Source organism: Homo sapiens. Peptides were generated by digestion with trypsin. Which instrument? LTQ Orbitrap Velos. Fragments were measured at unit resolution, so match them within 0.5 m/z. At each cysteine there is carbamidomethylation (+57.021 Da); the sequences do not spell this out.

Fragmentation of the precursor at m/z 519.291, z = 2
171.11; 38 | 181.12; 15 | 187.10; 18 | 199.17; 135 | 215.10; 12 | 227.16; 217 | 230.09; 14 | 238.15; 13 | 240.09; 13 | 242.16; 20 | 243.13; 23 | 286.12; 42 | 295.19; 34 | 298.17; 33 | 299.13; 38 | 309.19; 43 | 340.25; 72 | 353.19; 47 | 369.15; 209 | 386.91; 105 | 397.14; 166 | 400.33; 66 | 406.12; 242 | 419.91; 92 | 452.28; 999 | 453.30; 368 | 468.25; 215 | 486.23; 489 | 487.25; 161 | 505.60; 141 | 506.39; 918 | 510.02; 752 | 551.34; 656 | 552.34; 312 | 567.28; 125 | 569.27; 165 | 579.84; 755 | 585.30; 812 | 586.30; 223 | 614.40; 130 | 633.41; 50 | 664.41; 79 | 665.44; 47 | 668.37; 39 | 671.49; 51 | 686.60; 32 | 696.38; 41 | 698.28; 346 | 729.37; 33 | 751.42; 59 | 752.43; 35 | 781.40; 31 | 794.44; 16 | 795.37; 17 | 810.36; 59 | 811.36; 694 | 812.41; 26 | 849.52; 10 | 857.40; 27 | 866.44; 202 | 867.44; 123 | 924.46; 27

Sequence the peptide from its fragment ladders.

In neutral form, the 2+ precursor at m/z 519.291 has a mass of 1036.567 Da.

For the y series, read from the C-terminus and start from water plus a proton (19.018):
y ion 181.12: +162.10 = residues not identified by this step
y ion 309.19: +128.07 = K/Q
y ion 569.27: +260.08 = a mass that would fit E + M, or F + L/I, or L/I + M(+15.99), or P + Y
y ion 698.28: +129.01 = E
y ion 811.36: +113.08 = L/I
y ion 924.46: +113.10 = L/I
Going from the last y ion to the whole peptide (MH+): 113.11 = L/I

b ladder (N-terminus first), start = proton (1.007):
b2 227.16: +226.15 = a mass that would fit E + P, or L/I + L/I
b3 340.25: +113.09 = L/I
b ion 729.37: +389.12 = residues not identified by this step
b ion 857.40: +128.03 = K/Q
Step from the final b ion to the whole peptide (MH+ - H2O): 162.16 = residues not identified by this step

Sequence with mass gaps: LLLE[gap 260.08](K/Q)[gap 162.10]. Any L could be I.

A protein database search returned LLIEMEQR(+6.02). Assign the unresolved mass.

260.08 Da is ME, whose residues add up to 260.083.
162.10 Da is R(+6.02), whose residues add up to 162.121.
The peptide's calculated mass is 1036.568 Da.

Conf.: 99%
Fragment annotation: 181.12 (y1); 199.17 (a2); 227.16 (b2); 309.19 (y2); 340.25 (b3); 397.14 (y6-H2O^2); 406.12 (y6^2); 510.02 (precursor-H2O^2); 569.27 (y4); 698.28 (y5); 729.37 (b6); 811.36 (y6); 812.41 (y6 13C); 857.40 (b7); 924.46 (y7)